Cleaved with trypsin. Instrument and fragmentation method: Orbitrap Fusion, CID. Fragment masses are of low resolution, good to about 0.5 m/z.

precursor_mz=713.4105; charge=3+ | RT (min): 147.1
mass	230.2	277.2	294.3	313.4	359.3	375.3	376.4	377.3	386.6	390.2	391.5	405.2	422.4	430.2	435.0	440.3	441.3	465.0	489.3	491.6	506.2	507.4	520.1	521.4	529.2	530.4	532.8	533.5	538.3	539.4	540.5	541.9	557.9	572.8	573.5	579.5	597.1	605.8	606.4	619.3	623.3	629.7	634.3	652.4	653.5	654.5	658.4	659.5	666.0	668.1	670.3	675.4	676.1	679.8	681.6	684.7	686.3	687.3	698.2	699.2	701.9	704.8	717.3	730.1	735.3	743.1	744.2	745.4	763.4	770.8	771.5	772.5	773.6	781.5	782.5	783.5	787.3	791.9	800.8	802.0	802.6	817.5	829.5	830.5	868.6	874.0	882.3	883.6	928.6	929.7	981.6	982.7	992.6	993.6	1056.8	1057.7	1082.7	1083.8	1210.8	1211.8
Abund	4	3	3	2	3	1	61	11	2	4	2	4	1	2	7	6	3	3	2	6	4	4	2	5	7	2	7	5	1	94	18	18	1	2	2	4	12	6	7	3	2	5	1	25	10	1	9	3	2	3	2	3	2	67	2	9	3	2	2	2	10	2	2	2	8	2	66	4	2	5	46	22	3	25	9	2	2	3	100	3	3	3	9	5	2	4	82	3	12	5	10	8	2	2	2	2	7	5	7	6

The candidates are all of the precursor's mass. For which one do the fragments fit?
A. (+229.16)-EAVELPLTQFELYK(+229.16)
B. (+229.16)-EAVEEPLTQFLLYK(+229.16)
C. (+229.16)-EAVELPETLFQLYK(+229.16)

Chosen: A ((+229.16)-EAVELPLTQFELYK(+229.16)). Per candidate, the matched b and y ions number 19 for A, 9 for B and 11 for C.

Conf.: 99%
Peak identities: 376.4 is y1 | 377.3 is y1 13C | 521.4 is y2-H2O | 539.4 is y2 | 540.5 is y2 13C | 541.9 is b8(2+) | 579.5 is y7(2+) | 597.1 is b9-H2O(2+) | 652.4 is y3 | 653.5 is y3 13C | 658.4 is b4 | 659.5 is b4 13C | 679.8 is b10(2+) | 684.7 is y9(2+) | 744.2 is b11(2+) | 771.5 is b5 | 772.5 is b5 13C | 781.5 is y4 | 782.5 is y4 13C | 800.8 is b12(2+) | 882.3 is b13(2+) | 928.6 is y5 | 929.7 is y5 13C | 981.6 is b7 | 982.7 is b7 13C | 1082.7 is b8 | 1083.8 is b8 13C | 1210.8 is b9 | 1211.8 is b9 13C